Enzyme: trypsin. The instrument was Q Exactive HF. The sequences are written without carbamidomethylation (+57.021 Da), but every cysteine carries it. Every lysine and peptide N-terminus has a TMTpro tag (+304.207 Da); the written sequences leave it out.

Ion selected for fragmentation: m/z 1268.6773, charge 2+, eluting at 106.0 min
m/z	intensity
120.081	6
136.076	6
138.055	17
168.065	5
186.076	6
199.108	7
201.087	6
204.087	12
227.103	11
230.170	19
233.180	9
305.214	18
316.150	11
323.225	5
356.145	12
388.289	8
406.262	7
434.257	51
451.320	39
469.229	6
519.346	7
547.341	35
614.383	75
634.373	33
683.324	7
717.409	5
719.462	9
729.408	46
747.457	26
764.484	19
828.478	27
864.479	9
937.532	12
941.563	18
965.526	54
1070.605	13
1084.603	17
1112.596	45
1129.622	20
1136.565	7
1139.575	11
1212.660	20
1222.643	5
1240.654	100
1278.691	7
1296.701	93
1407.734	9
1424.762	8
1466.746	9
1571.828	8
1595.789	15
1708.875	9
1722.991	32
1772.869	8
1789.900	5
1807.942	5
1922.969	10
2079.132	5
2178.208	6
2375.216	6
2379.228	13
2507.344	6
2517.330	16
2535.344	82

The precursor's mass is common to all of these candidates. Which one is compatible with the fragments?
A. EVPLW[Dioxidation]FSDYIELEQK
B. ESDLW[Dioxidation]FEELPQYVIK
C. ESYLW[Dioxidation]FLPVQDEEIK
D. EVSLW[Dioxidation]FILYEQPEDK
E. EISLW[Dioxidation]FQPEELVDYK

The answer is E. Matched b and y ions per candidate: 2 for A, 2 for B, 3 for C, 2 for D and 22 for E.

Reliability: fairly high
Peak annotations: 451.320 -> y1; 614.383 -> y2; 729.408 -> y3; 828.478 -> y4; 941.563 -> y5; 1070.605 -> y6; 1296.701 -> y8; 1424.762 -> y9; 1571.828 -> y10; 1789.900 -> y11; 434.257 -> b1; 547.341 -> b2; 634.373 -> b3; 747.457 -> b4; 965.526 -> b5; 1112.596 -> b6; 1240.654 -> b7; 1466.746 -> b9; 1595.789 -> b10; 1708.875 -> b11; 1807.942 -> b12; 1922.969 -> b13; 1278.691 -> y8-H2O; 1407.734 -> y9-NH3; 1772.869 -> y11-NH3; 1222.643 -> b7-H2O; 406.262 -> a1; 519.346 -> a2; 719.462 -> a4; 937.532 -> a5; 1084.603 -> a6; 1212.660 -> a7; 199.108 -> int(PE-CO); 227.103 -> int(PE); 356.145 -> int(PEE); 469.229 -> int(PEEL); 683.324 -> int(PEELVD); 120.081 -> imm. F; 136.076 -> imm. Y; 305.214 -> cleaved tag